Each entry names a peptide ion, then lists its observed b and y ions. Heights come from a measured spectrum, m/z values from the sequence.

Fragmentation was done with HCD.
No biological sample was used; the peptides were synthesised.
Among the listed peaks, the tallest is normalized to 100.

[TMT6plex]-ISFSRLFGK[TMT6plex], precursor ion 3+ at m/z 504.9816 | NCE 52
```
343.254=78 [b1]
376.276=50 [y1]
410.748=8 [b5(2+)]
430.286=100 [b2]
433.297=98 [y2]
577.355=39 [b3]
580.366=52 [y3]
664.387=19 [b4]
693.450=14 [y4]
```

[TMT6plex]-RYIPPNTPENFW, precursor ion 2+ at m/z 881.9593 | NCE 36
```
205.097=24 [y1]
352.166=16 [y2]
386.271=32 [b1]
485.787=28 [b6(2+)]
536.311=36 [b7(2+)]
549.335=52 [b2]
649.359=60 [b9(2+)]
662.419=100 [b3]
692.304=16 [y5]
706.380=82 [b10(2+)]
759.471=13 [b4]
779.914=7 [b11(2+)]
970.567=44 [b6]
1071.615=43 [b7]
1101.500=49 [y9]
1297.710=23 [b9]
1411.753=25 [b10]
```

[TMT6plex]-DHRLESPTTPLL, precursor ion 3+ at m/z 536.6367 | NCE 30
```
132.102=18 [y1]
245.186=4 [y2]
342.239=19 [y3]
345.197=9 [b1]
440.746=3 [b5(2+)]
484.262=6 [b6(2+)]
583.312=15 [b8(2+)]
633.836=100 [b9(2+)]
682.362=6 [b10(2+)]
738.904=36 [b11(2+)]
```

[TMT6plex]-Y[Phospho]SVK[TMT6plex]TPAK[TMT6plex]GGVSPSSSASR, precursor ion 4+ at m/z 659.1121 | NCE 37
```
175.119=37 [y1]
262.151=3 [y2]
333.188=3 [y3]
346.172=6 [y7(2+)]
389.688=3 [y8(2+)]
420.220=3 [y4]
473.200=10 [b1]
507.252=5 [y5]
508.783=30 [b4(2+)]
548.323=10 [b8(3+)]
559.307=12 [b5(2+)]
560.232=4 [b2]
567.330=5 [b9(3+)]
586.337=10 [b10(3+)]
594.284=7 [y6]
619.360=27 [b11(3+)]
643.352=12 [b7(2+)]
648.371=100 [b12(3+)]
674.873=7 [y12(2+)]
691.337=32 [y7]
692.072=5 [y17(3+)]
709.732=5 [b14(3+)]
721.083=6 [y18(3+)]
758.918=45 [y14(2+)]
767.753=3 [b16(3+)]
778.369=21 [y8]
791.432=9 [b17(3+)]
809.442=21 [y15(2+)]
820.443=37 [b18(3+)]
877.437=3 [y9]
934.459=5 [y10]
991.480=12 [y11]
```

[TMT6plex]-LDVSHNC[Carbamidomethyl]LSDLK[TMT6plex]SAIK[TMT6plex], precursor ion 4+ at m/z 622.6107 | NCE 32
```
343.254=3 [b1]
376.276=17 [y1]
391.224=25 [b5(2+)]
448.245=42 [b6(2+)]
458.281=19 [b2]
489.360=14 [y2]
502.847=13 [y5(2+)]
528.261=42 [b7(2+)]
557.350=9 [b3]
559.389=43 [y6(2+)]
560.397=10 [y3]
569.667=1 [y11(3+)]
584.803=16 [b8(2+)]
614.338=17 [b12(3+)]
615.354=17 [y12(3+)]
616.903=22 [y7(2+)]
628.319=4 [b9(2+)]
644.382=41 [b4]
647.429=14 [y4]
660.419=100 [y8(2+)]
667.028=6 [b14(3+)]
685.832=19 [b10(2+)]
704.722=3 [b15(3+)]
715.729=1 [y15(3+)]
716.961=52 [y9(2+)]
781.441=14 [b5]
796.976=54 [y10(2+)]
853.997=52 [y11(2+)]
895.484=3 [b6]
922.527=1 [y12(2+)]
```